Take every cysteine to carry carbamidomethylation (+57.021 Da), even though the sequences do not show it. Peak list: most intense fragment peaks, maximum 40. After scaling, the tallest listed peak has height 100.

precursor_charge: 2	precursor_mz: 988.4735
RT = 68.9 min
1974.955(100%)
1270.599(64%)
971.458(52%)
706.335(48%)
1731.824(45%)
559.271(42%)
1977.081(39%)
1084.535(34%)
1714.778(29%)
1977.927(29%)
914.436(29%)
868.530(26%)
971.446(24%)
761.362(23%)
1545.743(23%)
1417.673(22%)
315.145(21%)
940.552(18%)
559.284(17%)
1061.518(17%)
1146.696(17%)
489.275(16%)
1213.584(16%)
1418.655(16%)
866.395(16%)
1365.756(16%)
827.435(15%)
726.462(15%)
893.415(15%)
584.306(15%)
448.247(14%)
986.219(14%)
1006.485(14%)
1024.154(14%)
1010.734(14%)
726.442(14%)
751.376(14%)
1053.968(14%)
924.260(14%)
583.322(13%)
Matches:
- MIWQFGELGYDFSINR, probability 99%
Calculated monoisotopic mass: 1974.9298 Da; Precursor error: +1.3 ppm; Bond coverage: 10 of 15; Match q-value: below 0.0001; Residues the ladder does not order: M1-I2, D11-F12, S13-R16
Assigned peaks: y4+ 489.28, y6+ 751.38, y7+ 914.44, y8+ 971.46, y9+ 1084.54, y10+ 1213.58, y11+ 1270.60, y12+ 1417.67, y13+ 1545.74, y14+ 1731.82, y14++ 866.40, b4+ 559.27, b5+ 706.34, y14-NH3+ 1714.78, WQ internal 315.15

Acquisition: Organism of origin: Chryseobacterium nematophagum. Sample details: material: culture supernatant (secreted proteins); genotype: wild type; time: overnight culture; extract: TCA precipitation. The digesting enzyme was trypsin. The measurements were made on timsTOF HT.